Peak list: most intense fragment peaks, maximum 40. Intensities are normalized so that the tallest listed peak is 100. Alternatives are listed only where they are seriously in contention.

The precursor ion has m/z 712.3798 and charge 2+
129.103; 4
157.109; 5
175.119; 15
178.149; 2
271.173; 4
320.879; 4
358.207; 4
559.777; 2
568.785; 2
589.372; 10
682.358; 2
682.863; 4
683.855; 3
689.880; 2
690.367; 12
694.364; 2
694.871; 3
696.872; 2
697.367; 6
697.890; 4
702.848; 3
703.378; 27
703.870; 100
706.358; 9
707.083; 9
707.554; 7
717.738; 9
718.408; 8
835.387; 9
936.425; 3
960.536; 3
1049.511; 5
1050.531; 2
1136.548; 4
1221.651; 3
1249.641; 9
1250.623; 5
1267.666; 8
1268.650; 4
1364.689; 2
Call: RGSYIEETLSLR
Match confidence: near certain, 99%
Also possible: -
Elemental formula: C61H102N18O21
Calculated mass: 1422.7467 Da
Precursor error: -1.2 ppm
Cleavages seen: 8 of 11
Observed mass: 1422.745 Da
Order not fixed by the main ion series: G2-Y4, I5-E6
Annotated peaks:
- y1, 175.119
- y5, 589.372
- y6, 718.408
- y8, 960.536
- y11, 1267.666
- b6, 706.358
- b7, 835.387
- b8, 936.425
- b9, 1049.511
- b10, 1136.548
- b10(2+), 568.785
- b11, 1249.641
- y1-18, 157.109
- y2-17, 271.173
- y3-17, 358.207
- y11-17, 1250.623
- b10-18(2+), 559.777
- a11, 1221.651
- precursor-18(2+), 703.378
- precursor-17(2+), 703.870

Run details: Experimental condition: run type: standard. Fragmentation | HCD. These are synthetic peptides, not a digest.